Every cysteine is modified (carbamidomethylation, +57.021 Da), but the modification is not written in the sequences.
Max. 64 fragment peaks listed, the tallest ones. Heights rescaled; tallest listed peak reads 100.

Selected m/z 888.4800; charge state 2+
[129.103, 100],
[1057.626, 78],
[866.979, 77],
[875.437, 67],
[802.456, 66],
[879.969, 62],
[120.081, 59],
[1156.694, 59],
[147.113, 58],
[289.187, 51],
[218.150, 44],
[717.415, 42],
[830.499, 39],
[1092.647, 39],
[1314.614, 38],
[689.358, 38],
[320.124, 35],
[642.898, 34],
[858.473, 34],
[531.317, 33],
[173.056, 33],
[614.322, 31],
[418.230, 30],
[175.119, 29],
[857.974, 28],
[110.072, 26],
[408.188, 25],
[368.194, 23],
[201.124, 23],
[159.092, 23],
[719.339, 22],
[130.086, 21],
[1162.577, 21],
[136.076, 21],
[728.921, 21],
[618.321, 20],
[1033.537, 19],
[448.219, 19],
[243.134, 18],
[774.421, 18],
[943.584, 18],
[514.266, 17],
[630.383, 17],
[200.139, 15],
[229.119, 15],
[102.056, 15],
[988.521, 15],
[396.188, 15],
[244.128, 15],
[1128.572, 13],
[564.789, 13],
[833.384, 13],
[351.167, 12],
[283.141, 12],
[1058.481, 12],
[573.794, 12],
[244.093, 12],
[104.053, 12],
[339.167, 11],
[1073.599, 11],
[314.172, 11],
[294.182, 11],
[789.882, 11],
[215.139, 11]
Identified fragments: 129.10 -> y1-H2O+ | 1057.63 -> y10+ | 802.46 -> y15++ | 879.97 -> parent-NH3++ | 120.08 -> Imm-F | 1156.69 -> y11+ | 147.11 -> y1+ | 289.19 -> y3+ | 218.15 -> y2+ | 717.42 -> y7+ | 830.50 -> y8+ | 320.12 -> b2+ | 642.90 -> y12++ | 531.32 -> y5+ | 173.06 -> b1+ | 614.32 -> b11-H2O++ | 418.23 -> y4+ | 201.12 -> y2-NH3+ | 719.34 -> b6+ | 130.09 -> y1-NH3+ | 728.92 -> y14++ | 448.22 -> int. FGDK | 243.13 -> int. LE | 943.58 -> y9+ | 630.38 -> y6+ | 200.14 -> y2-H2O+ | 102.06 -> Imm-E | 244.13 -> int. DK | 1128.57 -> b10-H2O+ | 564.79 -> b10-H2O++ | 833.38 -> b7+ | 573.79 -> b10++ | 314.17 -> int. LEA | 215.14 -> int. LE-CO
Interpretation: [+43.0058]-EFGDKVNLLSVLEAAK (prob. 0.99)
Chemical formula: C79H130N20O26
Calculated mass: 1774.9465 Da
Precursor mass error: -0.6 ppm
Bond coverage: 14 of 15

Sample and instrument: The specimen is from Homo sapiens. The sample: material: bladder tissue; method: LC-MS/MS, Q Exactive HF. The sample was digested using trypsin. Frag. method: HCD.